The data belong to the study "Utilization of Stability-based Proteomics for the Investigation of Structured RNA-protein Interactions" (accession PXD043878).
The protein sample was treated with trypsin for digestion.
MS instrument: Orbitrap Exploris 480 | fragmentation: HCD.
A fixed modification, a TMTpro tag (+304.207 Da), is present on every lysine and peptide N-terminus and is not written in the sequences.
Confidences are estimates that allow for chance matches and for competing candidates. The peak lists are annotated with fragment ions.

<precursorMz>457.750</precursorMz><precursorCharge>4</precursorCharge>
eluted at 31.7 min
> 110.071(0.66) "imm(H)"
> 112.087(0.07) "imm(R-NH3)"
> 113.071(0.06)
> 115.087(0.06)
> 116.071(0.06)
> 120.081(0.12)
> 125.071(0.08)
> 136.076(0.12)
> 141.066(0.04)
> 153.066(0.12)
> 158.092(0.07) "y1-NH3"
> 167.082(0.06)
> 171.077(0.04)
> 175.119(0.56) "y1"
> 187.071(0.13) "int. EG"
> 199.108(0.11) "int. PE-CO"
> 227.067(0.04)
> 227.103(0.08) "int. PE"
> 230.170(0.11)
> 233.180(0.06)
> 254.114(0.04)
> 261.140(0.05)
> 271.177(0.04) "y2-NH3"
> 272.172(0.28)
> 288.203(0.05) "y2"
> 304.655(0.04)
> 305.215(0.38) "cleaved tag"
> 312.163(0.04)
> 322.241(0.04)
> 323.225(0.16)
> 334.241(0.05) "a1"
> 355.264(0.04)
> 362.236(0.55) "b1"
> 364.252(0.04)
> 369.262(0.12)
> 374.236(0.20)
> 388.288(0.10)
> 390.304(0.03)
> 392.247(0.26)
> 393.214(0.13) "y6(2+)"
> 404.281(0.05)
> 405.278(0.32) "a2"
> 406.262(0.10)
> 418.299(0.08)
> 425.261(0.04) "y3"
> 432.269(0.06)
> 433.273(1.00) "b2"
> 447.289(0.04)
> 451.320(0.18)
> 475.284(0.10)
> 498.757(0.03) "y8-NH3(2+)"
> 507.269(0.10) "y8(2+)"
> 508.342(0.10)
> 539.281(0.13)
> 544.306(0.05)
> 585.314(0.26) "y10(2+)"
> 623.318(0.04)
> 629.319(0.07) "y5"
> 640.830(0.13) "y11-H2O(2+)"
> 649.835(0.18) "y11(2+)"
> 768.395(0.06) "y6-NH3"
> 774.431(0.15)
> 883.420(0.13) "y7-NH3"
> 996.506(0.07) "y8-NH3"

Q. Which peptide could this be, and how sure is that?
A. GAPEGVIDRCTHIR (confident, 99%)

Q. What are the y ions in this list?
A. y1, y2, y3, y5, y6, y8, y10 and y11.